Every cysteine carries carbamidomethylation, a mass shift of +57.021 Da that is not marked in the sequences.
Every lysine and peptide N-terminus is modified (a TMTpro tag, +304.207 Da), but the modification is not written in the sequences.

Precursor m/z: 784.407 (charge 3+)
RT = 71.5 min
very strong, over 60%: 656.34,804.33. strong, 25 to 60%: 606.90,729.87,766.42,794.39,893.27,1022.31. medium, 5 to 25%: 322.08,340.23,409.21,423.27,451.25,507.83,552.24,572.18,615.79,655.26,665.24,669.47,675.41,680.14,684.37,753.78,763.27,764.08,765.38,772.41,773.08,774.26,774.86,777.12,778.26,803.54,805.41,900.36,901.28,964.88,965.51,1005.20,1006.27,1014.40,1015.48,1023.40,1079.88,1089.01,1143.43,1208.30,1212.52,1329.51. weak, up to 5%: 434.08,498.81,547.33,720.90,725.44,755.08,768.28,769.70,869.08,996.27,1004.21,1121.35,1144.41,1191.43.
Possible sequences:
- EIQEPLESVEVNQETFR	0.99
PTMs: only the fixed ones; Molecular formula: C96[13C]7H164N24[15N]2O36; Calculated mass: 2350.1977 Da; Explained intensity: 78%; Cleavages seen: 16 of 16; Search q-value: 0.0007; Source protein: Nestin (NES, P48681); Species: Homo sapiens; Measured neutral mass: 2350.199 Da; Stretches of unproven order: none
Matched peaks: y2 322.08, y3 423.27, b1 434.08, b5++ 451.25, b6++ 507.83, b2 547.33, y4 552.24, b7++ 572.18, b8-H2O++ 606.90, b8++ 615.79, b9-H2O++ 656.34, b9++ 665.24, y11++ 669.47, b3 675.41, y5 680.14, b10-H2O++ 720.90, b10++ 729.87, y13-H2O++ 765.38, y13++ 774.26, y6 794.39, b4 804.33, b4 13C 805.41, y7 893.27, b13++ 900.36, b14++ 964.88, b6 1014.40, b15++ 1015.48, y8 1022.31, y8 13C 1023.40, b16-H2O++ 1079.88, b16++ 1089.01, y9 1121.35, b7 1143.43, b7 13C 1144.41, y10-NH3 1191.43, y10 1208.30, b8-H2O 1212.52, b9 1329.51

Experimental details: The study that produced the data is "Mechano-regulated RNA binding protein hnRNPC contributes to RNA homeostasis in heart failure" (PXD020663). The sample material stems from Homo sapiens. The proteins underwent trypsin digestion. The peptide ions were fragmented by CID; the mass spectrometer was Orbitrap Fusion Lumos. Fragment m/z values are accurate only to about 0.5.